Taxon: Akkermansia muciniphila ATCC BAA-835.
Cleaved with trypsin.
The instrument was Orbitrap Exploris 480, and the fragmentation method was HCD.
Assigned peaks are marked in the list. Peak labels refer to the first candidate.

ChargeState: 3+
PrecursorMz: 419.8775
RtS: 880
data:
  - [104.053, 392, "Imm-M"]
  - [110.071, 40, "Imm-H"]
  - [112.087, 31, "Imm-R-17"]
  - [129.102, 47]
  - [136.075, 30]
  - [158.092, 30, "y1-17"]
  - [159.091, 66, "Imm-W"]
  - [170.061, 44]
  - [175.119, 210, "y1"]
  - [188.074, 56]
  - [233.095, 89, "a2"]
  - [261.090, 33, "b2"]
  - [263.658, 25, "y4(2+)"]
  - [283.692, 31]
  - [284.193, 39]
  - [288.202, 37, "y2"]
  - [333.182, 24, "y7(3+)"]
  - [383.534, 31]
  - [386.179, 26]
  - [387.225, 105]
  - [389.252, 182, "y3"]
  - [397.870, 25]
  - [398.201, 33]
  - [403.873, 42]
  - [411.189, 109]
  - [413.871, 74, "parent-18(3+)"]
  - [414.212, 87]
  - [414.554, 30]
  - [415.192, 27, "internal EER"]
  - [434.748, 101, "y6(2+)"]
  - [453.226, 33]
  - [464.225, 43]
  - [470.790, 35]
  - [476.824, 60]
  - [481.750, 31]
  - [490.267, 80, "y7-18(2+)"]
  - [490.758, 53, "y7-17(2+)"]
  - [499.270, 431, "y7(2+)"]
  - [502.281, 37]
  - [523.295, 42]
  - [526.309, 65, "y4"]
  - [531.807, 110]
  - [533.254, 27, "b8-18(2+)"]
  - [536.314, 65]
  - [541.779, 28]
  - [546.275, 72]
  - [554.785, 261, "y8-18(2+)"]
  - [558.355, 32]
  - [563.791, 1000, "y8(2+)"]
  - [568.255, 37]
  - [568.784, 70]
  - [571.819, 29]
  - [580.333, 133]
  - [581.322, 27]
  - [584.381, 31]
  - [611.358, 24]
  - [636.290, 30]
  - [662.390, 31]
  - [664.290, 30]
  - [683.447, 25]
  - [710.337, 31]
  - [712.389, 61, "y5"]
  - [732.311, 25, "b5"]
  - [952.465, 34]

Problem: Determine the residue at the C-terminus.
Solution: R = arginine.

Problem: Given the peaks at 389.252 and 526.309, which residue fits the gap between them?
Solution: The gap amounts to 137.057; the matching residue is histidine (H) at residue mass 137.059.

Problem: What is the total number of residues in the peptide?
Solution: 9 residues long.

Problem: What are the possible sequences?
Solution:
  MEERWHTLR (almost certain)